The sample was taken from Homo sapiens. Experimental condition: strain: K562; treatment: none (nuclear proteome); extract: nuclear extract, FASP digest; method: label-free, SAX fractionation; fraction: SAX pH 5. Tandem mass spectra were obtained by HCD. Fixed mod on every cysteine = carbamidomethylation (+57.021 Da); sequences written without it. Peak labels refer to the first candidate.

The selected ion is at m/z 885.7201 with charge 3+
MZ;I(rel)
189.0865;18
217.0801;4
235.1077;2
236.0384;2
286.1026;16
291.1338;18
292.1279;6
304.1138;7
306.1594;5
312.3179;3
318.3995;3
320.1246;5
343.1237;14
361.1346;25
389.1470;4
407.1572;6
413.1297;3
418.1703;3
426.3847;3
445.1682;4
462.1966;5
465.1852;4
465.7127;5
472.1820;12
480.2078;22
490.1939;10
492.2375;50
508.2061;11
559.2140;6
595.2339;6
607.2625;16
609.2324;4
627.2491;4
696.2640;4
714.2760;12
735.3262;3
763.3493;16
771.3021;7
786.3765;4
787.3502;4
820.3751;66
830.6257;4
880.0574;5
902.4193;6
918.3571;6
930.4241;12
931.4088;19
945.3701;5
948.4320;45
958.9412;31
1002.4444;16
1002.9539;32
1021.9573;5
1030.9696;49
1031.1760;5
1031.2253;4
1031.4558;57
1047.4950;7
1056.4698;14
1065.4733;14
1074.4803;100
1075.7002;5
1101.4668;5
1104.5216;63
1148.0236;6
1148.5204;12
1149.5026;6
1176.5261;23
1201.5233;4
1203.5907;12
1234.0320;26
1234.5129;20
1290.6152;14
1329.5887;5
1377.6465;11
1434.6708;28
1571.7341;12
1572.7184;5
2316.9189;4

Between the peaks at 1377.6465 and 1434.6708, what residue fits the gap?
A difference of 57.0243 is observed; it matches glycine (G), residue mass 57.0215.

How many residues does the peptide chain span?
Length: 28 residues.

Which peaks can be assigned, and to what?
b2 at 189.0865; internal-TD at 217.0801; internal-FS at 235.1077; b3-18 at 286.1026; internal-GFS at 292.1279; b3 at 304.1138; y2 at 306.1594; internal-DGF at 320.1246; b4-18 at 343.1237; b4 at 361.1346; internal-DGFS at 407.1572; y8-18^2+ at 465.7127; a5 at 480.2078; b5-18 at 490.1939; y3 at 492.2375; b5 at 508.2061; b6 at 595.2339; y4 at 607.2625; y6 at 763.3493; y15^2+ at 786.3765; y7 at 820.3751; prec-17^3+ at 880.0574; y19^2+ at 930.4241; y8-17 at 931.4088; y8 at 948.4320; y20^2+ at 958.9412; y21^2+ at 1002.4444; y21^2+ isotope at 1002.9539; y22-18^2+ at 1021.9573; y22^2+ at 1030.9696; y9 at 1047.4950; y23-18^2+ at 1065.4733; y23^2+ at 1074.4803; y10 at 1104.5216; y24^2+ at 1148.0236; y24^2+ isotope at 1148.5204; y25^2+ at 1176.5261; y11 at 1203.5907; y26^2+ at 1234.0320; y12 at 1290.6152; y13 at 1377.6465; y14 at 1434.6708; y15 at 1571.7341

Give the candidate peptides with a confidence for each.
STDGFSGSGGSGSHGSSVGVQGGVDWMR, probability 0.99

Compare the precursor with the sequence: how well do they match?
We calculate m/z 885.7211, so the error is -1.2 ppm.

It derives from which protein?
Protein phosphatase EYA3 (EYA3, Q99504), residues 386 to 413.

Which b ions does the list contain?
b2, b3, b4, b5 and b6.